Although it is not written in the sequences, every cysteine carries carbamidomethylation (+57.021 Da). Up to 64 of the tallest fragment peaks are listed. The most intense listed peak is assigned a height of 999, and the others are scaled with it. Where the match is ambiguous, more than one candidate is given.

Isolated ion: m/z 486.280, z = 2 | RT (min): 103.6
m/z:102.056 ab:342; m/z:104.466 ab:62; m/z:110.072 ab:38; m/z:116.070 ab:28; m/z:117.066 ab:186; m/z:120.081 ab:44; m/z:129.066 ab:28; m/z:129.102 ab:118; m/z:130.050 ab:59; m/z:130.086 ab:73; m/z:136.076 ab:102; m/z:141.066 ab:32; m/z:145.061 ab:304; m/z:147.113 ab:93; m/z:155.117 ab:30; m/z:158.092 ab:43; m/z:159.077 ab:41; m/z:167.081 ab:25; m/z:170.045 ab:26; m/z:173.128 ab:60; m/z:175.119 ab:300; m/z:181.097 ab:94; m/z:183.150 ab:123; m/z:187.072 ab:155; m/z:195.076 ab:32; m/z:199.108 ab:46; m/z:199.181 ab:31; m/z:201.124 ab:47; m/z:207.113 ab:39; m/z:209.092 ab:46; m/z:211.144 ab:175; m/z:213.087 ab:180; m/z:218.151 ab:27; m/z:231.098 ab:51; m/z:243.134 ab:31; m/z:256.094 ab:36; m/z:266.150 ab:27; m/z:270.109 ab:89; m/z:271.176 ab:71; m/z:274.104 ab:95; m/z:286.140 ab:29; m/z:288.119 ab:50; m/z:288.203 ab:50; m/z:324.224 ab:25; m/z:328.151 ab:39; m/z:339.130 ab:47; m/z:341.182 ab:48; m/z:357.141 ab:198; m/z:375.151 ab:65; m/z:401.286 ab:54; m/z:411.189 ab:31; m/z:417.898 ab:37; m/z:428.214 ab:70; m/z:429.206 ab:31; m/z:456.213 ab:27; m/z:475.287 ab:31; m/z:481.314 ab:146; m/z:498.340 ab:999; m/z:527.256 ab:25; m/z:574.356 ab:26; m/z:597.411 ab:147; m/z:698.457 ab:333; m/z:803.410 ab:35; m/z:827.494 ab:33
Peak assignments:
- 175.119: y1 +R
- 288.203: y2 +I
- 401.286: y3 +L
- 498.340: y4 +P
- 597.411: y5 +V
- 698.457: y6 +T
- 827.494: y7 +E
- 145.061: b2 +SG
- 274.104: b3 +E
- 375.151: b4 +T
- 158.092: y1-NH3
- 271.176: y2-NH3
- 481.314: y4-NH3
- 256.094: b3-H2O
- 357.141: b4-H2O
- 456.213: b5-H2O
- 117.066: a2
- 159.077: internal GE-CO
- 173.128: internal TV-CO
- 183.150: internal PL-CO
- 187.072: internal GE
- 201.124: internal TV
- 211.144: internal PL
- 213.087: internal ET-H2O
- 231.098: internal ET
- 270.109: internal GET-H2O
- 288.119: internal GET
- 102.056: immonium E
Interpretation: SGETVPLIR [firm, 99%]
PTMs: none | Calculated monoisotopic mass: 970.5447 Da | Bond coverage: 7 of 8 | From protein: Universal stress family protein (L490_4361, A0ABR4RLR1) | Location: 86-94 | Organism: Bordetella bronchiseptica | Measured neutral mass: 970.545 Da | Order not fixed by the main ion series: S1-G2

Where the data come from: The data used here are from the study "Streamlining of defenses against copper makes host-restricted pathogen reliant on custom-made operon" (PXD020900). The sample originates from Bordetella bronchiseptica. Digestion enzyme: trypsin. Instrument used: Q Exactive.